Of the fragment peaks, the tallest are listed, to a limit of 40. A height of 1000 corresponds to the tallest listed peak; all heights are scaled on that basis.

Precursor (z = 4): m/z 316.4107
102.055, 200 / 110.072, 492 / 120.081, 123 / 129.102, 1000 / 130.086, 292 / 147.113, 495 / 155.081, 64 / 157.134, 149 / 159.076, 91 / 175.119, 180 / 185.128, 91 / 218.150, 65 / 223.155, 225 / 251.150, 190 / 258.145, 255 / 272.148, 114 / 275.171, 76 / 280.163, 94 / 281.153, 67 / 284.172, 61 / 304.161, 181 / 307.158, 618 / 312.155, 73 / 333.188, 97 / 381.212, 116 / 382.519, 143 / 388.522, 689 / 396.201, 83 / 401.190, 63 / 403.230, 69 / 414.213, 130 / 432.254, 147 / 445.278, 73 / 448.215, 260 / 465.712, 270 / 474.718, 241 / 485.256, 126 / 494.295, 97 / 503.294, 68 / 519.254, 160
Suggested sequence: VSKEEEEKER - 99%
Error: -1.0 ppm | Matched intensity: 28% | Bond coverage: 6 of 9 | Protein: Ribonucleoside-diphosphate reductase large subunit (RRM1, P23921) | Position in protein: 763-772 | Organism: Homo sapiens | Residues the ladder does not order: S2-K3
What each peak is:
102.055, 200 "imm. E" / 110.072, 492 "?" / 120.081, 123 "?" / 129.102, 1000 "?" / 130.086, 292 "?" / 147.113, 495 "?" / 155.081, 64 "?" / 157.134, 149 "?" / 159.076, 91 "?" / 175.119, 180 "y1" / 185.128, 91 "?" / 218.150, 65 "?" / 223.155, 225 "?" / 251.150, 190 "?" / 258.145, 255 "?" / 272.148, 114 "y4-H2O++" / 275.171, 76 "?" / 280.163, 94 "?" / 281.153, 67 "y4++" / 284.172, 61 "?" / 304.161, 181 "y2" / 307.158, 618 "?" / 312.155, 73 "prec-NH3++++" / 333.188, 97 "?" / 381.212, 116 "?" / 382.519, 143 "?" / 388.522, 689 "y9+++" / 396.201, 83 "?" / 401.190, 63 "y6-H2O++" / 403.230, 69 "?" / 414.213, 130 "?" / 432.254, 147 "y3" / 445.278, 73 "?" / 448.215, 260 "?" / 465.712, 270 "y7-H2O++" / 474.718, 241 "y7++" / 485.256, 126 "?" / 494.295, 97 "?" / 503.294, 68 "?" / 519.254, 160 "?"

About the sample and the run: The sample originates from Homo sapiens. Conditions of this sample: material: glioblastoma cell line cells. Fragmentation type: HCD.